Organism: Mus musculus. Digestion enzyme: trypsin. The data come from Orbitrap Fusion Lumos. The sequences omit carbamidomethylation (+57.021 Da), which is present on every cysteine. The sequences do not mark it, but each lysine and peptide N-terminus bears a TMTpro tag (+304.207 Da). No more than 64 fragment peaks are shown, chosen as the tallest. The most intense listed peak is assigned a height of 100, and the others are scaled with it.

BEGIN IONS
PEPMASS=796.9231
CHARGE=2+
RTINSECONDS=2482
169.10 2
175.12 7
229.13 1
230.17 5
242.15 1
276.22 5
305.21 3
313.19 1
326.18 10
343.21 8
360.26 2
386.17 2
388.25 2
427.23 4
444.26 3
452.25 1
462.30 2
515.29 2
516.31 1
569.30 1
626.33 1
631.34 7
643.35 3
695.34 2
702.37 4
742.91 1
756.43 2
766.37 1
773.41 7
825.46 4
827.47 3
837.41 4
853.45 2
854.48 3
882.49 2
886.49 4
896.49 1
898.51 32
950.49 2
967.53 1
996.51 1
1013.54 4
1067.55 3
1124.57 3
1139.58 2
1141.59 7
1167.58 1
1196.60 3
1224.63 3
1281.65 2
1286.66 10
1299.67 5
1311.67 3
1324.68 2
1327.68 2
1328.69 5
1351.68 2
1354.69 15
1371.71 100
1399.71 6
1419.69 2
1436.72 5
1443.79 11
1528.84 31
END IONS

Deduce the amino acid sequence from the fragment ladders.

Charge 2+ and m/z 796.9231 put the neutral mass of the precursor at 1591.832 Da.

y ions in order from the C-terminus, measured from water plus a proton (19.018):
y1 175.12: +156.10 = R
y3 343.21: +168.09 = tentatively A + P, order unknown
y4 444.26: +101.05 = T
y5 515.29: +71.03 = A
y6 643.35: +128.06 = Q
y7 756.43: +113.08 = L/I
y8 827.47: +71.04 = A
y9 898.51: +71.04 = A
y10 1013.54: +115.03 = D
y11 1141.59: +128.05 = Q
What remains between the final y ion and the whole peptide (MH+)? 451.25 = M(+15.99) with the terminal +304.21

b-ion series, N-terminus onward, starting at 1.007 (a proton):
b1 452.25: +451.24 = M(+15.99) with the terminal +304.21
b3 695.34: +243.09 = tentatively D + Q, or E + N, or G + W, order unknown
b4 766.37: +71.03 = A
b5 837.41: +71.04 = A
b6 950.49: +113.08 = L/I

Partial sequence: M(ox)QDAALQAT[168.09 Da]R. Mass does not tell L from I, so L stands for either.

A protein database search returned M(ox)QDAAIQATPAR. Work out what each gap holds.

168.09: PA, 168.090 by calculation
Total: 1591.831 Da calculated, 1591.832 Da from the precursor.

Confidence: secure
Fragment annotation: 175.12 (y1), 229.13 (y2-NH3), 305.21 (cleaved tag), 313.19 (int. AIQ), 326.18 (y3-NH3), 343.21 (y3), 386.17 (int. QDAA), 427.23 (y4-NH3), 444.26 (y4), 452.25 (b1), 515.29 (y5), 516.31 (b2-CH4SO), 626.33 (y6-NH3), 631.34 (b3-CH4SO), 643.35 (y6), 695.34 (b3), 702.37 (b4-CH4SO), 756.43 (y7), 766.37 (b4), 773.41 (b5-CH4SO), 827.47 (y8), 837.41 (b5), 886.49 (b6-CH4SO), 898.51 (y9), 950.49 (b6), 996.51 (y10-NH3), 1013.54 (y10), 1124.57 (y11-NH3), 1141.59 (y11)